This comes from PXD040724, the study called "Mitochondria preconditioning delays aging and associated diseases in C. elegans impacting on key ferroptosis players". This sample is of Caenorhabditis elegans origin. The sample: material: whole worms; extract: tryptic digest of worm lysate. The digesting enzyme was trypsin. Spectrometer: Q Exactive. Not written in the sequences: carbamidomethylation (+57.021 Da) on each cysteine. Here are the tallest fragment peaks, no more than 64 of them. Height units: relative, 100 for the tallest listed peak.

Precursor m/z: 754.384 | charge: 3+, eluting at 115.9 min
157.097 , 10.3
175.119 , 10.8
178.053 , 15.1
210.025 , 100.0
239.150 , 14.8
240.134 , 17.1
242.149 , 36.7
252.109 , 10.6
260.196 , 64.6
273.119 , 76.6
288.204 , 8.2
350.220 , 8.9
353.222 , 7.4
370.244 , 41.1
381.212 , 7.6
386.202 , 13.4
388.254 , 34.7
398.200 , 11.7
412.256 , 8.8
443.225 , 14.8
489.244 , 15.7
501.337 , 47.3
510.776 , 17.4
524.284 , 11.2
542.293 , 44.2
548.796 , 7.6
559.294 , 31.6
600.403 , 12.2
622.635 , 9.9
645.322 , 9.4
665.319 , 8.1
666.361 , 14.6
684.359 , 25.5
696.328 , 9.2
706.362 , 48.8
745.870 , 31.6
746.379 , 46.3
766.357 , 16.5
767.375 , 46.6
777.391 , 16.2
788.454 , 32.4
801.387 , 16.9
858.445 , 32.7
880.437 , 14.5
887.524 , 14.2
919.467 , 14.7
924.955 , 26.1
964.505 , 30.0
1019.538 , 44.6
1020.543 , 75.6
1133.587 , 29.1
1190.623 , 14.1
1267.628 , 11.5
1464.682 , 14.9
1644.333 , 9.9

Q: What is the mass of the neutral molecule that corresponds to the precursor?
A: Using (m/z − 1.00728) × 3, the mass is 2260.130 Da.

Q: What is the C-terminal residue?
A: That is leucine or isoleucine (L/I).

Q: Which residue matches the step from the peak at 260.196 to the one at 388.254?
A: Observed difference: 128.058. Matching residue: glutamine (Q). Residue mass: 128.059.

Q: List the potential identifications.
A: SGQIGVAAICNGGGGSSGMVIQKL
Reliability: very high, 99%

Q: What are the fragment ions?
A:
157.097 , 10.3 [unknown]
175.119 , 10.8 [unknown]
178.053 , 15.1 [unknown]
210.025 , 100.0 [unknown]
239.150 , 14.8 [unknown]
240.134 , 17.1 [unknown]
242.149 , 36.7 [internal VAA]
252.109 , 10.6 [unknown]
260.196 , 64.6 [y2]
273.119 , 76.6 [b3]
288.204 , 8.2 [unknown]
350.220 , 8.9 [unknown]
353.222 , 7.4 [unknown]
370.244 , 41.1 [y3-H2O]
381.212 , 7.6 [unknown]
386.202 , 13.4 [b4]
388.254 , 34.7 [y3]
398.200 , 11.7 [unknown]
412.256 , 8.8 [unknown]
443.225 , 14.8 [b5]
489.244 , 15.7 [unknown]
501.337 , 47.3 [y4]
510.776 , 17.4 [unknown]
524.284 , 11.2 [b6-H2O]
542.293 , 44.2 [b6]
548.796 , 7.6 [unknown]
559.294 , 31.6 [unknown]
600.403 , 12.2 [y5]
622.635 , 9.9 [unknown]
645.322 , 9.4 [unknown]
665.319 , 8.1 [unknown]
666.361 , 14.6 [b8-H2O]
684.359 , 25.5 [b8]
696.328 , 9.2 [unknown]
706.362 , 48.8 [y22 3+]
745.870 , 31.6 [unknown]
746.379 , 46.3 [unknown]
766.357 , 16.5 [unknown]
767.375 , 46.6 [unknown]
777.391 , 16.2 [unknown]
788.454 , 32.4 [y7]
801.387 , 16.9 [unknown]
858.445 , 32.7 [unknown]
880.437 , 14.5 [unknown]
887.524 , 14.2 [unknown]
919.467 , 14.7 [unknown]
924.955 , 26.1 [unknown]
964.505 , 30.0 [unknown]
1019.538 , 44.6 [y10]
1020.543 , 75.6 [unknown]
1133.587 , 29.1 [y12]
1190.623 , 14.1 [y13]
1267.628 , 11.5 [unknown]
1464.682 , 14.9 [y15]
1644.333 , 9.9 [unknown]